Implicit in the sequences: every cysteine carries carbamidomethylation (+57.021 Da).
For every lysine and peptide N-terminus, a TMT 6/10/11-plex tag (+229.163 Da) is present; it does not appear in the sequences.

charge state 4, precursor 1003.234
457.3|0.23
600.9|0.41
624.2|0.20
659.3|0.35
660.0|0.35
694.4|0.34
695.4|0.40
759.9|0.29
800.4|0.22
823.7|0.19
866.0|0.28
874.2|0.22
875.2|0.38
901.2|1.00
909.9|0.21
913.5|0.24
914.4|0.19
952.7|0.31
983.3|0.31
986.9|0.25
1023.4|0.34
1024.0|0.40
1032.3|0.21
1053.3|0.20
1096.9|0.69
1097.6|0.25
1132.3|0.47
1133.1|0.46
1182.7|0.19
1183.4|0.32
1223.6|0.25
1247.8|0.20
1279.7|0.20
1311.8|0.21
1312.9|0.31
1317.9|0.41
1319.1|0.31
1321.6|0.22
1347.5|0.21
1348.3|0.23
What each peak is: b6(2+) = 457.3, y6 = 694.4, b5 = 800.4, b6 = 913.5, y17(2+) = 983.3, b17(2+) = 1024.0, y18(2+) = 1032.3, y9 = 1053.3, y19(2+) = 1096.9, y20(2+) = 1132.3, y21(2+) = 1182.7, y11 = 1223.6, y23(2+) = 1311.8, b10 = 1317.9, y24(2+) = 1347.5
Match: LVETQLSSMVAEETAQVDYYTAQGLTEEAEM[Oxidation]ATR (prob. 90%)
Modifications: oxidation on M31 | Molecular formula: C167[13C]4H274N41[15N]O64S2 | Matched intensity: 37% | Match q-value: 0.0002 | Protein's organism: Paratrimastix pyriformis | Observed mass: 4008.907 Da | Residues the ladder does not order: L1-Q5, S7-V10, D18-Q23, G24-L25, T26-E28, A29-R34

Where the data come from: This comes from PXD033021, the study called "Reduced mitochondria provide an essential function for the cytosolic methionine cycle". Derived from Paratrimastix pyriformis. Sample details: material: cells; tmt channels: differential centrifugation subcellular fractions (LOPIT). Proteolysis was carried out with trypsin. Recorded with CID fragmentation (instrument: Orbitrap Fusion). Fragment tolerance: 0.5 m/z.